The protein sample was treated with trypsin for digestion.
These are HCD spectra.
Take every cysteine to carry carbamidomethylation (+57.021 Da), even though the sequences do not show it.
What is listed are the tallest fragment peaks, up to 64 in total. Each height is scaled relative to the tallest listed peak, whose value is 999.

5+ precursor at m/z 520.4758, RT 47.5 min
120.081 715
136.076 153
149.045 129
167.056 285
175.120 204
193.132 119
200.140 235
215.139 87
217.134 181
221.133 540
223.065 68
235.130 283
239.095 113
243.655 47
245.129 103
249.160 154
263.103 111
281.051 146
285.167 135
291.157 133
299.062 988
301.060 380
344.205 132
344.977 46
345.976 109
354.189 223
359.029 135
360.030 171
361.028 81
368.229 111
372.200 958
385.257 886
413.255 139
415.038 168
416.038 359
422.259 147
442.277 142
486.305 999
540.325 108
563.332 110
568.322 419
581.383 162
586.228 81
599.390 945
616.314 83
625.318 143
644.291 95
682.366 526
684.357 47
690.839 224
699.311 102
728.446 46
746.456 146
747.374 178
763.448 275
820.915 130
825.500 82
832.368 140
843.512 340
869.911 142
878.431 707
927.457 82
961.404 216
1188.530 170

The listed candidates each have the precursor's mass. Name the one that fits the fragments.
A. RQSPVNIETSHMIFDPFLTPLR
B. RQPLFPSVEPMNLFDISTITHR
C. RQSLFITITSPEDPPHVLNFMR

Answer A: RQSPVNIETSHMIFDPFLTPLR.

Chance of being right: 0.99
Ions assigned: 175.120 is y1 +R; 385.257 is y3 +PL; 193.132 is y3^2+; 486.305 is y4 +T; 243.655 is y4^2+; 599.390 is y5 +L; 746.456 is y6 +F; 843.512 is y7 +P; 422.259 is y7^2+; 285.167 is b2 +RQ; 372.200 is b3 +S; 235.130 is b4^2+ +P; 568.322 is b5 +V; 682.366 is b6 +N; 625.318 is b11^2+; 690.839 is b12^2+ +M; 747.374 is b13^2+ +I; 820.915 is b14^2+ +F; 878.431 is b15^2+ +D; 368.229 is y3-NH3; 581.383 is y5-H2O; 728.446 is y6-H2O; 825.500 is y7-H2O; 413.255 is y7-H2O^2+; 354.189 is b3-H2O; 616.314 is b11-H2O^2+; 869.911 is b15-NH3^2+; 344.205 is a3; 540.325 is a5; 215.139 is int(LT); 217.134 is int(PF-CO); 245.129 is int(PF); 263.103 is int(FD); 120.081 is F immonium